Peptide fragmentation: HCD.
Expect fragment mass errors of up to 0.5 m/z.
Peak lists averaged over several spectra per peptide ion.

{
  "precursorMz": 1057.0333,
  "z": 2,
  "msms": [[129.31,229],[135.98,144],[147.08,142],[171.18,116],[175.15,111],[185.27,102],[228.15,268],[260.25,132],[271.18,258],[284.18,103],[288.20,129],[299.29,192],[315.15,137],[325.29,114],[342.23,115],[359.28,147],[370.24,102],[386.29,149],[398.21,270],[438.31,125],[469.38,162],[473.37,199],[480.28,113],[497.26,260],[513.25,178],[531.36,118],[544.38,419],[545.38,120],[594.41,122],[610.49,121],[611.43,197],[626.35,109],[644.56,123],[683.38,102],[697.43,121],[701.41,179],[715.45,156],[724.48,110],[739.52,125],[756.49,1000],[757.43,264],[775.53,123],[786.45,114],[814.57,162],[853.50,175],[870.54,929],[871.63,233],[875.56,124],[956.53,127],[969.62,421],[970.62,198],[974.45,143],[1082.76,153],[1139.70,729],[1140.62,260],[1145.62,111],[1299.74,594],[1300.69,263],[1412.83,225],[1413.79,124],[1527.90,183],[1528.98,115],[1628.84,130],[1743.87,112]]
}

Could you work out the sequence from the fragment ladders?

Precursor m/z = 1057.0333, charge = 2+, neutral mass = 2112.052 Da.

Starting from water plus a proton (19.018), the y series reads from the C-terminus:
y1 147.08: +128.06 = K/Q
y2 260.25: +113.17 = L/I
y3 359.28: +99.03 = V
y4 473.37: +114.09 = N
y5 544.38: +71.01 = A
y7 756.49: +212.11 = perhaps D + P, or L/I + V (order unknown)
y8 870.54: +114.05 = N
y9 969.62: +99.08 = V
y10 1082.76: +113.14 = L/I
y11 1139.70: +56.94 = G
y(n) 1299.74: +160.04 = perhaps C + G (order unknown)
y(n) 1412.83: +113.09 = L/I
y(n) 1527.90: +115.07 = D
y(n) 1628.84: +100.94 = T
y(n) 1743.87: +115.03 = D
The last y ion falls 369.19 short of MH+, which corresponds to a gap, left open

b ladder, starting at 1.007 for a proton, read from the N-terminus:
b2 171.18: +170.17 = perhaps A + V, or G + L/I (order unknown)
b3 228.15: +56.97 = G
b4 299.29: +71.14 = A
b5 370.24: +70.95 = A
b(n) 701.41: +331.17 = a gap, left open
b(n) 814.57: +113.16 = L/I
b(n) 974.45: +159.88 = perhaps C + G (order unknown)

Together the steps give [170.17 Da]GAADTDL[159.88 Da]GLVN[212.11 Da]ANVL(K/Q), with each open stretch written as its mass. Read L as L or I.

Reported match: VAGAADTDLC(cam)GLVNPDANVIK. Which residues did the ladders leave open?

170.17 = VA (calculated 170.106)
159.88 = C(cam) (calculated 160.031)
212.11 = PD (calculated 212.080)
The whole peptide comes to 2112.052 Da, against 2112.052 measured.

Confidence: 0.99
Fragment matches: 756.49 y7+, 870.54 y8+, 1139.70 y11+, 1299.74 y12+, 969.62 y9+, 544.38 y5+, 228.15 b3+, 757.43 y7+ M+1, 1300.69 y12+ M+1, 1140.62 y11+ M+1, 271.18 a4+, 871.63 y8+ M+1, 1412.83 y13+, 473.37 y4+, 970.62 y9+ M+1, 299.29 b4+, 1527.90 y14+, 701.41 b8+, 853.50 y8-NH3+, 814.57 b9+, 1082.76 y10+, 359.28 y3+, 974.45 b10+, 147.08 y1+, 260.25 y2+, 1628.84 y15+, 956.53 b10-H2O+, 739.52 y7-NH3+, 1413.79 y13+ M+1, 545.38 y5+ M+1, 171.18 b2+, 1528.98 y14+ M+1, 342.23 a5+, 786.45 a9+, 1743.87 y16+, 683.38 b8-H2O+, 370.24 b5+